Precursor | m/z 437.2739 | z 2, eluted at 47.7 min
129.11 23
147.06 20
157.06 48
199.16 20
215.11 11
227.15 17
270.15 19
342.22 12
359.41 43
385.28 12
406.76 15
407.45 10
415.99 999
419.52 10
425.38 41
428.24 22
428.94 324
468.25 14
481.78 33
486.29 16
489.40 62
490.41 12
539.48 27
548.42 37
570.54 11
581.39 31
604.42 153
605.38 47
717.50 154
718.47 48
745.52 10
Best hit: [+43.0058]-LLDTLKK - 90%
Chemical formula: C39H72N10O12
Theoretical neutral mass: 872.5331 Da
Precursor error: +0.1 ppm
Share of listed intensity explained: 29%
Bonds covered: 5 of 6
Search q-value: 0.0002
Source protein: Syntaxin-binding protein 1 (Stxbp1, O08599)
Position in protein: 578-584
Species: Mus musculus
Order not shown by the fragments: L5-K6
Matched peaks: 147.06 = y1, 157.06 = b1, 359.41 = y6++, 428.24 = precursor-H2O++, 486.29 = b4, 489.40 = y4, 490.41 = y4 iso1, 581.39 = b5-H2O, 604.42 = y5, 605.38 = y5 iso1, 717.50 = y6, 718.47 = y6 iso1

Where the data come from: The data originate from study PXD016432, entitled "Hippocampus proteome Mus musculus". Species of origin: Mus musculus. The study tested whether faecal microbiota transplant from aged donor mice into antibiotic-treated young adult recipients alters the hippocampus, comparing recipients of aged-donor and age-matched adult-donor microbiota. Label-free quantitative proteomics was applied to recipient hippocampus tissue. Protease used: trypsin. Spectra were recorded on Orbitrap Fusion ETD using CID fragmentation. Fragment masses are of low resolution, good to about 0.5 m/z.